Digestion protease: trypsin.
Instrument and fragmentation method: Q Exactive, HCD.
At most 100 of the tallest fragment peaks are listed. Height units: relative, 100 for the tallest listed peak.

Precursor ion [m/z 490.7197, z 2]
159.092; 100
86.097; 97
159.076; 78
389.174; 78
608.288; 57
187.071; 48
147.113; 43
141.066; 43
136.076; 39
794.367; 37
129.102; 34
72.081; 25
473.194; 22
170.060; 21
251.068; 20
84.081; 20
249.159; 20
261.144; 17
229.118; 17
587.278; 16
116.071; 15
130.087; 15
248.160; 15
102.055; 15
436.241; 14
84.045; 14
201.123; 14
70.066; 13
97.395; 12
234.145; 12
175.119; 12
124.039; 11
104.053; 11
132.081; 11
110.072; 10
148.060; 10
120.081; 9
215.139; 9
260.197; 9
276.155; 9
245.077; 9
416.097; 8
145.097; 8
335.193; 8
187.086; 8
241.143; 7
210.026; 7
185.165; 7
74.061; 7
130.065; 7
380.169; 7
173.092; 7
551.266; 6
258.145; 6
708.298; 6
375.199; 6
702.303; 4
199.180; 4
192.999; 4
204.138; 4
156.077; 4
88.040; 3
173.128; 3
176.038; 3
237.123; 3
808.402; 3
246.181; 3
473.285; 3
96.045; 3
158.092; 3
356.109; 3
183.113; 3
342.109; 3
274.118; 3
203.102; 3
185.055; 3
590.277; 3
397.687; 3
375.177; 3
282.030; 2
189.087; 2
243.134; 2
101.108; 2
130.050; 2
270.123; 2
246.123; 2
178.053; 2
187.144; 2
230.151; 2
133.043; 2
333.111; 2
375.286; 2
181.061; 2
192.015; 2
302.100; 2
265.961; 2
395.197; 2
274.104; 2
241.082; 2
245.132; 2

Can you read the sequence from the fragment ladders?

The precursor is at m/z 490.7197, its charge is 2+, and its neutral mass is 979.425 Da.

y ions: C-terminus first, starting mass water plus a proton (19.018):
y1 147.113: +128.095 = K
y2 234.145: +87.032 = S
y3 335.193: +101.048 = T
y4 436.241: +101.048 = T
y5 551.266: +115.025 = D
y6 608.288: +57.022 = G
y7 794.367: +186.079 = W
Step from the final y ion to the whole peptide (MH+): 186.07 = a gap consistent with W, or A + D, or E + G

Putting the steps together: <186.07>WGDTTSK. This is not a full sequence.

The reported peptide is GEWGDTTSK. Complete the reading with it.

186.07 Da is GE, whose residues add up to 186.064.
Its calculated mass is 979.425 Da, and the precursor gives 979.425.

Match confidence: 0.99
Matched peaks:
74.061: immonium T
84.045: immonium E-H2O
84.081: immonium K-NH3
88.040: immonium D
101.108: immonium K
102.055: immonium E
129.102: y1-H2O
130.087: y1-NH3
147.113: y1
159.076: a2
159.092: immonium W
187.071: b2
234.145: y2
274.104: internal GDT
335.193: y3
389.174: y7-NH3++
397.687: y7++
436.241: y4
551.266: y5
590.277: y6-H2O
608.288: y6
794.367: y7